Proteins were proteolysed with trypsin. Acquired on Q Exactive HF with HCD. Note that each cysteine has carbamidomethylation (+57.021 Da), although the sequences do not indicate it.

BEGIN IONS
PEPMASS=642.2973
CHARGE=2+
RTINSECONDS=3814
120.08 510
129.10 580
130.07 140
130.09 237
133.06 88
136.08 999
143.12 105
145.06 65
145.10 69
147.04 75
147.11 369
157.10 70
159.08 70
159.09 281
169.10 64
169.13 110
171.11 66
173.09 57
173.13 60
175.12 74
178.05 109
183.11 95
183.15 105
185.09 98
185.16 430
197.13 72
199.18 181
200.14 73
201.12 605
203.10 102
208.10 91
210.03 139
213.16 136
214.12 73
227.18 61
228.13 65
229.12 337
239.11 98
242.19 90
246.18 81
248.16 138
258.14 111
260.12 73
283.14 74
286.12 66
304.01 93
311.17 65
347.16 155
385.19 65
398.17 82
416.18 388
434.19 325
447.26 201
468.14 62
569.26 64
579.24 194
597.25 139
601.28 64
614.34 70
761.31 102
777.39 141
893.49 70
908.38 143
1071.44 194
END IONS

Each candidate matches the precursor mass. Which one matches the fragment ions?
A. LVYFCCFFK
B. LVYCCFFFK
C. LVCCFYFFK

Answer: A
The number of matched b and y ions is 6 for A, 4 for B and 3 for C.

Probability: 90%
Matched peaks: 120.08 is immonium F; 129.10 is y1-H2O+; 130.09 is y1-NH3+; 136.08 is immonium Y; 147.11 is y1+; 185.16 is a2+; 213.16 is b2+; 468.14 is int FCC; 601.28 is y4+; 761.31 is y5+; 908.38 is y6+; 1071.44 is y7+